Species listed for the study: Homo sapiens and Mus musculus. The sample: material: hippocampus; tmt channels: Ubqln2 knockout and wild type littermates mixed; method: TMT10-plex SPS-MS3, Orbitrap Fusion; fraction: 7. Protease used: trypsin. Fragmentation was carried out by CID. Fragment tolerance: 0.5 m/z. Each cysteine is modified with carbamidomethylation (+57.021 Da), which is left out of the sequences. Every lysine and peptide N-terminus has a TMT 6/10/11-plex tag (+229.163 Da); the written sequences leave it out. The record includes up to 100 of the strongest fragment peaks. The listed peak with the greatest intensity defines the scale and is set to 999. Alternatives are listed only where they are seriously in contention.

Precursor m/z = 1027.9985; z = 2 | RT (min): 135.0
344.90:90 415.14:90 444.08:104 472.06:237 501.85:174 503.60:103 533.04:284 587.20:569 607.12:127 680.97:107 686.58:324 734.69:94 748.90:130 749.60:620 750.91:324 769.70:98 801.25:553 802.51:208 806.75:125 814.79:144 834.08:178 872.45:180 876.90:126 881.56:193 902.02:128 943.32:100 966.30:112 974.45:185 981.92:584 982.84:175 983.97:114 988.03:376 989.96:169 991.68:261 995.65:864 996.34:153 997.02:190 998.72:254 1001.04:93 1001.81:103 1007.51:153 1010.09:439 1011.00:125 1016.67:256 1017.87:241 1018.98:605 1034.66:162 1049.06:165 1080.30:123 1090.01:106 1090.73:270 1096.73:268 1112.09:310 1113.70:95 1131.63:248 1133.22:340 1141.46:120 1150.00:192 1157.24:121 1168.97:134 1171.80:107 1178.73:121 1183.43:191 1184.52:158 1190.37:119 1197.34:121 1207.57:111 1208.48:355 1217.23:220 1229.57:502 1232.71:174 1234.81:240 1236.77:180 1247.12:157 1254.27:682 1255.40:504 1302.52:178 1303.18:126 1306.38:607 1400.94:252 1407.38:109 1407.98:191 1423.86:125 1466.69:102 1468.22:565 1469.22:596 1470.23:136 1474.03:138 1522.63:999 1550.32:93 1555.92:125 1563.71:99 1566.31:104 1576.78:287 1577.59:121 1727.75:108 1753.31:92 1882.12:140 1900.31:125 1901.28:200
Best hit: LEDVDAAFTDTDCVVR [high, 99%]
Share of listed intensity explained: 32%
Observed mass: 2053.982 Da
Explained peaks:
444.08 a2+
472.06 b2+
533.04 y4+
587.20 b3+
734.69 y13++
801.25 b5+
872.45 b6+
943.32 b7+
1018.98 prec-H2O++
1112.09 y9+
1183.43 y10+
1184.52 y10+ isotope
1254.27 y11+
1255.40 y11+ isotope
1306.38 b10+
1407.38 b11+
1468.22 y13+
1469.22 y13+ isotope
1522.63 b12+